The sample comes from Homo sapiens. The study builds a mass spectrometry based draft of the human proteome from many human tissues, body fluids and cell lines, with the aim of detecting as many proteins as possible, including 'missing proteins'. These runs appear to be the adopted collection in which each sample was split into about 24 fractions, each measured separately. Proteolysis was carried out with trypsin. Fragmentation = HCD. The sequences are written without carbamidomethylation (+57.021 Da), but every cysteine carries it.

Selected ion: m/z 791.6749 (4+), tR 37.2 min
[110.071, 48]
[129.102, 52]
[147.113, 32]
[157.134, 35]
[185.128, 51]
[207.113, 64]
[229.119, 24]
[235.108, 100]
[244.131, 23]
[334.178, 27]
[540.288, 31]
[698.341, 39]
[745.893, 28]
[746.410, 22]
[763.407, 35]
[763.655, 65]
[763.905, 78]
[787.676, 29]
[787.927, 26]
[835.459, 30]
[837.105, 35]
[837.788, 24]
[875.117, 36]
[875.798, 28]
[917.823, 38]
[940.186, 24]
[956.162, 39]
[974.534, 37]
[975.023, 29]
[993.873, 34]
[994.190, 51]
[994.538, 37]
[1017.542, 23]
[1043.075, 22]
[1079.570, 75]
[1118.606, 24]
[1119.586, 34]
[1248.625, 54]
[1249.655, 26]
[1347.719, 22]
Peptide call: IALDKNPETRPSAAQLLEHPFVSSITSNK
Confidence: strong, 90%
Lower-ranked matches: none
Formula: C139H227N39O45
Calculated mass: 3162.6673 Da
Precursor mass error: +1.0 ppm
Cleavages seen: 10 of 28
Species: Homo sapiens
Observed mass: 3162.670 Da
Peak assignments:
Imm-H	110.071
y1-H2O	129.102
y1	147.113
a2	157.134
b2	185.128
int LD	229.119
y2-NH3	244.131
int FVS	334.178
y10^2	540.288
y28^4	763.407
y28^4 isotope	763.655
y28^4 2nd isotope	763.905
b15-H2O^2	787.927
y8	835.459
y23^3	837.105
y24^3	875.117
y25^3	917.823
y26^3	956.162
b18^2	974.534
y27^3	993.873
y28^3	1017.542
b19^2	1043.075
y10	1079.570
b23-NH3^2	1249.655